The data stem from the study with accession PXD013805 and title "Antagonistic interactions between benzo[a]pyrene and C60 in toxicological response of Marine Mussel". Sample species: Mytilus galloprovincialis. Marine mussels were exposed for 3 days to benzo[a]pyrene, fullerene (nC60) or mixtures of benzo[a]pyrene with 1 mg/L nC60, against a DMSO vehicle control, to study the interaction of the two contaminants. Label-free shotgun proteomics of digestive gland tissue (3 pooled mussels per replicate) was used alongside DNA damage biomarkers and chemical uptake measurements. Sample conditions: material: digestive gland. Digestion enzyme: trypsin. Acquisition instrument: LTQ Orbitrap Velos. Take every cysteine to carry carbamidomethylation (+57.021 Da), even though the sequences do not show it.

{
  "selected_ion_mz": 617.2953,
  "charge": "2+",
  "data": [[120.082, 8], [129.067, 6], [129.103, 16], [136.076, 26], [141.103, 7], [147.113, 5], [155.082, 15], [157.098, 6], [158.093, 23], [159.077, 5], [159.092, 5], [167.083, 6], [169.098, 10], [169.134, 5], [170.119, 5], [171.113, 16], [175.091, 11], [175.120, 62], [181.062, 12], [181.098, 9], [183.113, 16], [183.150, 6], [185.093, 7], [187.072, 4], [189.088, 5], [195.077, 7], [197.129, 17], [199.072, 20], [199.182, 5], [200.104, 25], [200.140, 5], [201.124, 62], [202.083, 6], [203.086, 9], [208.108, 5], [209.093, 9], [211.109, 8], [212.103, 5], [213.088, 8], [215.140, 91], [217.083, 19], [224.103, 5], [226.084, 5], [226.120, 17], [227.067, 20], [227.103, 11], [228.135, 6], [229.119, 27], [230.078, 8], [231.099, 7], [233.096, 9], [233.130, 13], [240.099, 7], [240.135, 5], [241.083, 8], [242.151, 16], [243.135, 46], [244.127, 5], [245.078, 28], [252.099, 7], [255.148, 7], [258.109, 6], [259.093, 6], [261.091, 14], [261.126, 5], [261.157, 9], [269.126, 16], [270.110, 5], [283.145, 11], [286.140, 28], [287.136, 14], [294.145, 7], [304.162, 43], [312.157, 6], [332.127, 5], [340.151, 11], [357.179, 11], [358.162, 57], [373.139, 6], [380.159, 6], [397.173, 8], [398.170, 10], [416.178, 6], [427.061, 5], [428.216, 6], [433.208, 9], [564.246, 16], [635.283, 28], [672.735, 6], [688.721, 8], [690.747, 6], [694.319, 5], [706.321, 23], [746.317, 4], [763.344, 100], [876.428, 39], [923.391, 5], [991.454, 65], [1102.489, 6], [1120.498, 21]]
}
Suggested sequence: IEDLGAAMEER (secure, 99%)
Modifications: none | Backbone bonds with an ion: 10 of 10 | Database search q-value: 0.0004 | Protein match: Spectrin alpha (MGAL_10B045158, A0A8B6D810) | Species: Mytilus galloprovincialis | Order not shown by the fragments: none
Peak identities: 129.067 int GA | 158.093 y1-NH3 | 171.113 int LG | 175.091 int AM-CO | 175.120 y1 | 200.104 int GAA | 201.124 int DL-CO | 203.086 int AM | 215.140 a2 | 217.083 int ED-CO | 227.067 int ED-H2O | 229.119 int DL | 231.099 int EE-CO | 233.096 int ME-CO | 241.083 int EE-H2O | 242.151 int LGA | 243.135 b2 | 245.078 int ED | 259.093 int EE | 261.091 int ME | 286.140 int DLG | 287.136 y2-NH3 | 304.162 y2 | 332.127 int AME | 340.151 b3-H2O | 357.179 int DLGA | 358.162 b3 | 416.178 y3-NH3 | 433.208 y3 | 564.246 y4 | 635.283 y5 | 706.321 y6 | 746.317 y7-NH3 | 763.344 y7 | 876.428 y8 | 991.454 y9 | 1102.489 y10-H2O | 1120.498 y10